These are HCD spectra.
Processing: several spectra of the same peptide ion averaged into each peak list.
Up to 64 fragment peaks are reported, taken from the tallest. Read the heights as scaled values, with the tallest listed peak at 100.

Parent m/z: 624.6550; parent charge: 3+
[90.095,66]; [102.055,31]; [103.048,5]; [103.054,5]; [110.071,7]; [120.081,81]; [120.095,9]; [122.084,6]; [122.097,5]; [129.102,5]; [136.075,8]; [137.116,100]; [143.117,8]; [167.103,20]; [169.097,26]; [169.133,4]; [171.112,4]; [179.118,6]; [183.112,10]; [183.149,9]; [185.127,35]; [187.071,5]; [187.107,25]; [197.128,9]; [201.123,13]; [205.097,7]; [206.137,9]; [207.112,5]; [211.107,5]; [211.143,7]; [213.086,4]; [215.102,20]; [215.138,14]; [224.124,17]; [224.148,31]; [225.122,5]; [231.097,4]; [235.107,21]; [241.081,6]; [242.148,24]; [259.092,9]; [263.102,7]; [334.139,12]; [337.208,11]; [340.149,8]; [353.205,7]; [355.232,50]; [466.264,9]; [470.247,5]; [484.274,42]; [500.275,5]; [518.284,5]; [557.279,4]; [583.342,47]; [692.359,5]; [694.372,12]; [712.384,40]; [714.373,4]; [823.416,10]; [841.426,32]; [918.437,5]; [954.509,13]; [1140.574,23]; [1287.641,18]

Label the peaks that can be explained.
- 185.127: y1 +R(+10)
- 242.148: y2 +G
- 355.232: y3 +L
- 484.274: y4 +E
- 583.342: y5 +V
- 712.384: y6 +E
- 841.426: y7 +E
- 954.509: y8 +I
- 1140.574: y10 +GE
- 1287.641: y11 +F
- 215.102: b2 +VD
- 918.437: b8
- 225.122: y2-NH3
- 466.264: y4-H2O
- 694.372: y6-H2O
- 823.416: y7-H2O
- 714.373: b6-H2O
- 187.107: a2
- 143.117: internal LG-CO
- 171.112: internal LG
- 187.071: internal GE
- 205.097: internal FG
- 206.137: internal SK(+8)-H2O
- 207.112: internal FS-CO
- 224.148: internal SK(+8)
- 231.097: internal EE-CO
- 235.107: internal FS
- 241.081: internal EE-H2O
- 259.092: internal EE
- 263.102: internal DF
- 334.139: internal FGE
- 470.247: internal K(+8)FGE
- 518.284: internal FSK(+8)F
- 102.055: immonium E
- 120.081: immonium F

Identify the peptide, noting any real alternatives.
VDFSK(+8)FGEIEEVELGR(+10)
Match probability: 0.99

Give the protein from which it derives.
Dihydrolipoyllysine-residue acetyltransferase component of pyruvate dehydrogenase complex (aceF, P06959), residues 392 to 407.